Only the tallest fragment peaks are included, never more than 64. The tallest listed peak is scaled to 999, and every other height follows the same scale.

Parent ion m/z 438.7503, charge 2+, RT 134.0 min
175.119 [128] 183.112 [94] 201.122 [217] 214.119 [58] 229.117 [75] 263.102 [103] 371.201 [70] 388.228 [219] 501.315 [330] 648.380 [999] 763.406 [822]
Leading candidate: IDFLNVR (near certain)
Modified residues: none; Chemical formula: C40H65N11O11; Calculated mass: 875.4865 Da; Matched intensity: 97%; Cleavages seen: 5 of 6; Order not fixed by the main ion series: N5-V6
Fragment assignments:
  648.380 y5
  763.406 y6
  501.315 y4
  388.228 y3
  201.122 a2
  175.119 y1
  263.102 internal-DF
  229.117 b2
  371.201 y3-NH3
  214.119 internal-NV

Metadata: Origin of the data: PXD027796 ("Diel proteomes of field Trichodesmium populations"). Conditions of this sample: organism: Trichodesmium; material: colonies of mixed morphology; setting: open ocean surface, subtropical Atlantic; extract: SDS protein extract, tryptic digest. Proteins were cut into peptides with trypsin. The instrument was Q Exactive HF.